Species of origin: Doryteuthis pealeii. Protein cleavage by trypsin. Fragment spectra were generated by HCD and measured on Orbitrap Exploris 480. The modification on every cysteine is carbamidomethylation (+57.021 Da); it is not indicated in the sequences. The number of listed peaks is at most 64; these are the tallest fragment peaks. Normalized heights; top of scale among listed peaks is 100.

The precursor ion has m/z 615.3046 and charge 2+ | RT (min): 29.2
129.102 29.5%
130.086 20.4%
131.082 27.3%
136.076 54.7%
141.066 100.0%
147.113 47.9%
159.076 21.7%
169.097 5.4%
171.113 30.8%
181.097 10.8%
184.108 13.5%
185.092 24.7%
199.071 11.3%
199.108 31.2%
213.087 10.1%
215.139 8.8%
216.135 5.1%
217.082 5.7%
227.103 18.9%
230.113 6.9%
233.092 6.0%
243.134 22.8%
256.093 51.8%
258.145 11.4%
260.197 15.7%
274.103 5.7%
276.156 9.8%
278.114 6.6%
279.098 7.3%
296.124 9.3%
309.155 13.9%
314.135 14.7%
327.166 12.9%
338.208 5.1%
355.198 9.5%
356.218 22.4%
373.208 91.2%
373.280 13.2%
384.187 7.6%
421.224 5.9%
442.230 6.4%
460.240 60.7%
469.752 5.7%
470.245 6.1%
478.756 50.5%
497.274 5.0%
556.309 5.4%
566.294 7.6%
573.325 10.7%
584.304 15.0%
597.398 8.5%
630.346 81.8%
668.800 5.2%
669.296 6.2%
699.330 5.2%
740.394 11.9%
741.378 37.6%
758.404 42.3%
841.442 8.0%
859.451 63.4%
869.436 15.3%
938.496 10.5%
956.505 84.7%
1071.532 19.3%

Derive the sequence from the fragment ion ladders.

Charge 2+ and m/z 615.3046 put the neutral mass of the precursor at 1228.595 Da.

In the y series, reading runs from the C-terminus and begins at water plus a proton (19.018):
y1 147.113: +128.095 = K
y2 276.156: +129.043 = E
y3 373.208: +97.052 = P
y4 460.240: +87.032 = S
y5 573.325: +113.085 = L/I
y6 630.346: +57.021 = G
y7 758.404: +128.058 = Q
y8 859.451: +101.047 = T
y9 956.505: +97.054 = P
y10 1071.532: +115.027 = D
Last y ion to whole peptide (MH+): 158.07 = a gap that could be A + S, or G + T

With a proton (1.007) as the starting point, the b ladder from the N-terminus reads:
b2 159.076: +158.069 = a gap that could be A + S, or G + T
b3 274.103: +115.027 = D

Reading, N- to C-terminus: <gap 158.069>DPTQGLSPEK (unresolved stretches are given as masses). Mass does not tell L from I, so L stands for either.

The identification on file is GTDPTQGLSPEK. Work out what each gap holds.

158.069 = GT (calculated 158.069)
Peptide mass: 1228.594 Da (calculated).

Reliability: very high, 99%
Explained peaks:
- 141.066: b2-H2O
- 373.208: y3
- 956.505: y9
- 630.346: y6
- 859.451: y8
- 460.240: y4
- 256.093: b3-H2O
- 478.756: y9(2+)
- 147.113: y1
- 758.404: y7
- 741.378: y7-NH3
- 199.108: internal PT
- 171.113: internal GL
- 129.102: y1-H2O
- 131.082: a2
- 185.092: internal SP
- 159.076: b2
- 130.086: y1-NH3
- 1071.532: y10
- 227.103: internal PE
- 584.304: internal PTQGLS
- 314.135: internal TDP
- 309.155: internal PTQ-H2O
- 327.166: internal PTQ
- 740.394: y7-H2O
- 258.145: y2-H2O
- 199.071: internal TD-H2O
- 181.097: internal PT-H2O
- 573.325: y5
- 938.496: y9-H2O
- 213.087: internal DP
- 276.156: y2
- 355.198: y3-H2O
- 296.124: internal TDP-H2O
- 841.442: y8-H2O
- 384.187: internal PTQG
- 230.113: internal TQ
- 442.230: y4-H2O
- 470.245: y9-NH3(2+)
- 421.224: y8-H2O(2+)
- 469.752: y9-H2O(2+)
- 274.103: b3
- 217.082: internal TD
- 497.274: internal PTQGL